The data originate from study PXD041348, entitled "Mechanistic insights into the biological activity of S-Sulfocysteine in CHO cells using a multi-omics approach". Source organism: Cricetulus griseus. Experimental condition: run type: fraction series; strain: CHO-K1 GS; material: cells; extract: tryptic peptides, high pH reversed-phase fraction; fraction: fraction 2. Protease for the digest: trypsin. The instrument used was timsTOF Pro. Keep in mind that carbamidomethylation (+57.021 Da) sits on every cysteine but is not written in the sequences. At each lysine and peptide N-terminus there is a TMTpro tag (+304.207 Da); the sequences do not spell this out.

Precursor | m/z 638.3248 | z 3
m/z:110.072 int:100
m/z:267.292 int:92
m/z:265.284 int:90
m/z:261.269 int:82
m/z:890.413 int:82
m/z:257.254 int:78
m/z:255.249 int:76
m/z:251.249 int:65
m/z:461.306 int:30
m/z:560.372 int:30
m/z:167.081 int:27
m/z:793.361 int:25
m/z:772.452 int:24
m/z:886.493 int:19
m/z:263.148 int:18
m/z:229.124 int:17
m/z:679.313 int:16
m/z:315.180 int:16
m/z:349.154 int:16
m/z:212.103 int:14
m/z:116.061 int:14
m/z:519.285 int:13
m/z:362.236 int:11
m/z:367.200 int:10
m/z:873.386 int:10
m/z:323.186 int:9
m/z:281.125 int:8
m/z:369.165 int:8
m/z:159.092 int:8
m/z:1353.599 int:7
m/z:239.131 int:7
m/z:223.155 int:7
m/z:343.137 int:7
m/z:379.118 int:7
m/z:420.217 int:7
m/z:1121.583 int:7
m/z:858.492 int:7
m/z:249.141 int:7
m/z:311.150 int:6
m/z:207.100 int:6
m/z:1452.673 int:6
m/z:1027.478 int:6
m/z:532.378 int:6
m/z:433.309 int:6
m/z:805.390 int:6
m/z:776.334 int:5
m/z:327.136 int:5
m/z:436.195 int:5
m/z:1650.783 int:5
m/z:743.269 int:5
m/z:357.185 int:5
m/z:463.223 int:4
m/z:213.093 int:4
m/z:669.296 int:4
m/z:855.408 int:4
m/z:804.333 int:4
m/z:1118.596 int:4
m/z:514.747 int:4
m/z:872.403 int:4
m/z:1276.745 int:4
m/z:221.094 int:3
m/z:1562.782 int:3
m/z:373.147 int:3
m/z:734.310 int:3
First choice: GVVPDNHPNCVSSAR
How sure: 99%
Mods: only the fixed ones
Error: -1.1 ppm
Backbone bonds with an ion: 10 of 14
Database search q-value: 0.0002
Source protein: 2-hydroxyacyl-CoA lyase 1 (Hacl1, A0A9J7F2L4)
Taxon: Cricetulus griseus
Precursor neutral mass: 1911.953 Da
Residues whose order the peaks leave open: P4-D5, S12-R15
Fragment matches: 110.072 is Imm-H, 315.180 is y3-H2O, 362.236 is b1, 420.217 is y4, 433.309 is a2, 461.306 is b2, 519.285 is y5, 532.378 is a3, 560.372 is b3, 679.313 is y6, 772.452 is b5, 776.334 is y7-NH3, 793.361 is y7, 872.403 is y8-H2O, 873.386 is y8-NH3, 886.493 is b6, 890.413 is y8, 1027.478 is y9, 1353.599 is y12, 1452.673 is y13, 1562.782 is b12-H2O, 1650.783 is b13-NH3